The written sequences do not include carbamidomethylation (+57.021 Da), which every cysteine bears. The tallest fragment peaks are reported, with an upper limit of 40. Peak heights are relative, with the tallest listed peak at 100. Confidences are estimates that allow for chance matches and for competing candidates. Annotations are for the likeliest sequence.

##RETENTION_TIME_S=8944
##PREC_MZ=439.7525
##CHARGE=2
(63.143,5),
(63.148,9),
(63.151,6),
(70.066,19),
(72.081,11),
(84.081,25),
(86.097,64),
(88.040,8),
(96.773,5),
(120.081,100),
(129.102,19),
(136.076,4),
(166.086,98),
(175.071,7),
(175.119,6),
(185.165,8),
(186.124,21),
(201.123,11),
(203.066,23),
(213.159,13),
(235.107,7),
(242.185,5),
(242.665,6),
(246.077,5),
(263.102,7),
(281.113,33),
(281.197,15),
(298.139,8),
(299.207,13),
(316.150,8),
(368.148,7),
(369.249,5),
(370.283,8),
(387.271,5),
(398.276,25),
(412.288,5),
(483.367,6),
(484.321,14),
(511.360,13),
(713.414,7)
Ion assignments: 166.086 = y1 +F, 281.113 = y2 +D, 368.148 = y3 +S, 186.124 = b2 +GK, 299.207 = b3 +L, 398.276 = b4 +V, 511.360 = b5 +L, 713.414 = b7 +SD, 263.102 = y2-H2O, 281.197 = b3-H2O, 370.283 = a4, 483.367 = a5, 175.071 = internal SD-CO, 185.165 = internal LV-CO, 201.123 = internal LS, 203.066 = internal SD, 213.159 = internal LV, 242.185 = internal KL, 298.139 = internal LSD-H2O, 316.150 = internal LSD, 72.081 = Imm-V, 84.081 = Imm-K-NH3, 86.097 = Imm-L/I, 88.040 = Imm-D, 120.081 = Imm-F
Candidate: GKLVLSDF [0.99]
Elemental formula: C41H67N9O12
Theoretical neutral mass: 877.4909 Da
Explained intensity: 82%
Bond coverage: 6 of 7
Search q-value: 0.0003
Neutral mass: 877.490 Da
Peptide ends: one end was not made by the enzyme

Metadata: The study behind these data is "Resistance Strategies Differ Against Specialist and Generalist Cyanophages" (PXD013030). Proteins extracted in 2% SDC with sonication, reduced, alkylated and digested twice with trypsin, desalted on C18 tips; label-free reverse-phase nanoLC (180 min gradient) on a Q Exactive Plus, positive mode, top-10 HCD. Sample details: organism: Synechococcus; treatment: cyanophage infection. enzyme=trypsin. Tandem mass spectra were obtained by HCD.